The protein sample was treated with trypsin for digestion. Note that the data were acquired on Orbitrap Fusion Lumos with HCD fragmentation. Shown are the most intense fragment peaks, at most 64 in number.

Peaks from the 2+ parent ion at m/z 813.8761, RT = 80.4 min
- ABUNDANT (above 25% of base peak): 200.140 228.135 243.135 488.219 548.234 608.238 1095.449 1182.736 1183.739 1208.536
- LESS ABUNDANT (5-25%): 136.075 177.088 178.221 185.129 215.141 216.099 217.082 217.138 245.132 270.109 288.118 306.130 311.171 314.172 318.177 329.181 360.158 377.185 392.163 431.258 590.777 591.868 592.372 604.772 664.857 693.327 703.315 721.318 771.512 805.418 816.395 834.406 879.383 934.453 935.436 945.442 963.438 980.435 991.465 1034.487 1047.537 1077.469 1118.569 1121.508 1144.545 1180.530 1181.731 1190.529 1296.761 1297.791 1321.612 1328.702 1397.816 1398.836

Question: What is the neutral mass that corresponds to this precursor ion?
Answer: 1625.738 Da [(m/z − 1.00728) × 2].

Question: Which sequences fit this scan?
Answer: MLDQPFM(ox)TDIIEAS
Estimated confidence: 98%

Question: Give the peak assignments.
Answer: 177.088: y2, 217.138: a2, 245.132: b2, 288.118: y3-H2O, 306.130: y3, 314.172: int IEA, 360.158: b3, 392.163: int PFM(ox), 488.219: b4, 608.238: int PFM(ox)TD, 879.383: b7, 980.435: b8, 1095.449: b9, 1121.508: y10-H2O, 1190.529: b10-H2O, 1208.536: b10, 1321.612: b11

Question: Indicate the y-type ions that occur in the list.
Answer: y2 and y3.

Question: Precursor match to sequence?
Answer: From the calculated m/z, 813.8731, an error of +3.7 ppm follows.

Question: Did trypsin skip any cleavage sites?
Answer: No missed cleavages.